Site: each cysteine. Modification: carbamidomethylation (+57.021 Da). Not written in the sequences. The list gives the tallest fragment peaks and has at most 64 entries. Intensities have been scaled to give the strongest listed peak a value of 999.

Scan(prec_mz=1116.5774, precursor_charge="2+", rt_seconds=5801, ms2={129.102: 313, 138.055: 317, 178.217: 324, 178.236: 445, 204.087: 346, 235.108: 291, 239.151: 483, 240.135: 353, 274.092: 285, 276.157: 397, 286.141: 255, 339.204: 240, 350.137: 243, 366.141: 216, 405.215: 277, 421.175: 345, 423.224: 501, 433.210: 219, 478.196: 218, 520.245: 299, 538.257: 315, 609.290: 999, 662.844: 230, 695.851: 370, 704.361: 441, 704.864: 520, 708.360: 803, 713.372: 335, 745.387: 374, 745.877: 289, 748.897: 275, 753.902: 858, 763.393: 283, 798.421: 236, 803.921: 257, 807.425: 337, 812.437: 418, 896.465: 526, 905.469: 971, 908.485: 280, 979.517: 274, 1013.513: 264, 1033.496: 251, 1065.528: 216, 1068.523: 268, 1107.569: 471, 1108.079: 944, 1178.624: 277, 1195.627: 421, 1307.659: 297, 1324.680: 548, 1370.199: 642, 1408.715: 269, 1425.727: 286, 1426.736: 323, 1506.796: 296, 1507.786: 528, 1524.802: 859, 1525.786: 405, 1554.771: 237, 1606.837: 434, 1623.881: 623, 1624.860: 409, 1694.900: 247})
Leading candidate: QKPQITEEQLETVVADFSGL, probability 0.90
Calculated mass: 2231.1321 Da
Mass error: +3.6 ppm
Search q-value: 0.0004
Measured neutral mass: 2231.140 Da
Peptide ends: one end was not made by the enzyme
Order not fixed by the main ion series: Q1-L10, S18-L20
Assignments: 235.108 is internal FS, 239.151 is b2-H2O, 240.135 is b2-NH3, 276.157 is y3, 286.141 is internal VAD, 339.204 is internal PQI, 350.137 is internal DFS, 405.215 is y4-H2O, 421.175 is internal ADFS, 423.224 is y4, 433.210 is internal VADF, 520.245 is y5-H2O, 538.257 is y5, 609.290 is y6, 662.844 is b11++, 704.361 is b12-H2O++, 704.864 is b12-NH3++, 708.360 is y7, 713.372 is b12++, 753.902 is b13-H2O++, 803.921 is b14-NH3++, 807.425 is y8, 812.437 is b14++, 896.465 is b16-H2O++, 905.469 is b16++, 908.485 is y9, 1013.513 is b18-H2O++, 1065.528 is b9-NH3, 1107.569 is p-H2O++, 1108.079 is p-NH3++, 1178.624 is b10-NH3, 1195.627 is b10, 1307.659 is b11-NH3, 1324.680 is b11, 1408.715 is b12-NH3, 1425.727 is b12, 1426.736 is b12 isotope, 1506.796 is b13-H2O, 1507.786 is b13-NH3, 1524.802 is b13, 1606.837 is b14-NH3, 1623.881 is b14, 1694.900 is b15

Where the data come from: Cleaved with trypsin. Precursors were fragmented using HCD; instrument: Orbitrap Fusion Lumos.